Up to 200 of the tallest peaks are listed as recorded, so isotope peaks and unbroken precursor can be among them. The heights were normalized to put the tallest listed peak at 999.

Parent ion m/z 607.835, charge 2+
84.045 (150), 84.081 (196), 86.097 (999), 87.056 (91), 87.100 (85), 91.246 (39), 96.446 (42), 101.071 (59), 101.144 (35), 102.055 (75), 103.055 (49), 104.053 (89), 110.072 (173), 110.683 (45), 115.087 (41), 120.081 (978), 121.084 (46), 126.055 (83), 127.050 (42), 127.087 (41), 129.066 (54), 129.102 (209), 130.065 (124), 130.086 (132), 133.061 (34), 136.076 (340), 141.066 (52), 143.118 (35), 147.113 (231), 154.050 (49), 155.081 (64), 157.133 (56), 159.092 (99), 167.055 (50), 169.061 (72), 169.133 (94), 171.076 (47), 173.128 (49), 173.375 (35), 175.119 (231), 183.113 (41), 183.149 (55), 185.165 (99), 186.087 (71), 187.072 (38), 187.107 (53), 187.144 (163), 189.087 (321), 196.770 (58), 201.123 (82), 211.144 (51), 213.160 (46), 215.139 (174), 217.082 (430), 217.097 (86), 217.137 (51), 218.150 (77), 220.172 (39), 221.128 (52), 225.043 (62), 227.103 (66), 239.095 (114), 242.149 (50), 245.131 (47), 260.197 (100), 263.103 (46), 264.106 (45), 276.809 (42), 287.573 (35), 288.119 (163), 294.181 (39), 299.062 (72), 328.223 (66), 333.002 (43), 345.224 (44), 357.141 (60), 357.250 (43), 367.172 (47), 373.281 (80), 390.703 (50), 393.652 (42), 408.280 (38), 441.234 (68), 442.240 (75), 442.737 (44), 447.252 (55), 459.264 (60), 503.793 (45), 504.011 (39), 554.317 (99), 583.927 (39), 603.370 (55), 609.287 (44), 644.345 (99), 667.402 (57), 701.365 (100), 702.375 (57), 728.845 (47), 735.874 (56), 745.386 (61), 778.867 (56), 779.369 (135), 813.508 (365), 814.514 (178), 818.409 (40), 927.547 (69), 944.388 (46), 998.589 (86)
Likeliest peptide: SEANPLTEILK (0.99)
Modified residues: none
Matched intensity: 39%
Precursor neutral mass: 1213.655 Da
Order not shown by the fragments: S1-E2, P5-L6, T7-E8
Fragment annotation: y(1)+ (147.113), y(2)+ (260.197), y(3)+ (373.281), y(5)+ (603.370), y(7)+ (813.508), y(8)+ (927.547), y(9)+ (998.589), b(2)+ (217.082), b(3)+ (288.119), y(1)-H2O+ (129.102), y(1)-NH3+ (130.086), a(2)+ (189.087), int PLTE (441.234), int PLTEI (554.317), int PLTEIL (667.402), Imm-E-H2O (84.045), Imm-K-NH3 (84.081), Imm-L/I (86.097), Imm-N (87.056), Imm-E (102.055), Imm-L/I 13C (87.100), y(7)+ 13C (814.514)

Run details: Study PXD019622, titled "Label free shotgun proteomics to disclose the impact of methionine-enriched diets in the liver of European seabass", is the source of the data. The biological source of the sample is Dicentrarchus labrax. Sample details: material: liver; time: 85 days of feeding. enzyme=trypsin. Tandem mass spectra were obtained on Q Exactive.